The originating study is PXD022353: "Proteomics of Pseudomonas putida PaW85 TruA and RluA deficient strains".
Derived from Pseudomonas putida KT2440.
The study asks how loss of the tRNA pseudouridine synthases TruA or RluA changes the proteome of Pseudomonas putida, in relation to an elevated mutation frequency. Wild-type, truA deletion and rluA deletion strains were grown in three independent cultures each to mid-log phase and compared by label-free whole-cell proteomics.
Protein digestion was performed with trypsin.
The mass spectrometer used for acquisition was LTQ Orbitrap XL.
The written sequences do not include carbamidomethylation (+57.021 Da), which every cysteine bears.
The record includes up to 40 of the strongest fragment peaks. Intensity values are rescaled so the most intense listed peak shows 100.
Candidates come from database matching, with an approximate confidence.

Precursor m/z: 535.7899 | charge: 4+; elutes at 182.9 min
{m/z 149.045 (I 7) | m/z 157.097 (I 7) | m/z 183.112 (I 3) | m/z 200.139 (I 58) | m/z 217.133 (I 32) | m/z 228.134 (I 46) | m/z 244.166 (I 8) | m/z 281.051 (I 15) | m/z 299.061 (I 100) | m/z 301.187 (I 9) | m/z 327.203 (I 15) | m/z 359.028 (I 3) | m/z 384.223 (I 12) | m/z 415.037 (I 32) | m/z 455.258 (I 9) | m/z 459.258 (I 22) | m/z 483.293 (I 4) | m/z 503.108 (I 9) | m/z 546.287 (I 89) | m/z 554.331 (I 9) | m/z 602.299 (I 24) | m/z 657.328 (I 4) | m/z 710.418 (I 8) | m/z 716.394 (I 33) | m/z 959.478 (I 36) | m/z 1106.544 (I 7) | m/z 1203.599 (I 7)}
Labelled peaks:
244.166 y2
301.187 y3
459.258 y5
546.287 y6
716.394 y8
959.478 y11
1106.544 y12
1203.599 y13
602.299 y13²⁺
228.134 b2
327.203 b3
384.223 b4
455.258 b5
554.331 b6
710.418 b8
657.328 y14-H2O²⁺
200.139 a2
157.097 internal VG
Sequences that fit:
  NIVGAVVGVQPFGGEGLSGTGPK (prob. 0.99)
PTMs: none
Monoisotopic mass: 2139.1324 Da
Error: -0.9 ppm
Explained intensity: 66%
Bond coverage: 14 of 22
Protein match: Bifunctional protein PutA (putA, Q88D80)
Residues: 1072-1094
Residues whose order the peaks leave open: N1-I2, V7-G8, V9-Q10, G13-E15, G16-L17, G19-T20, P22-K23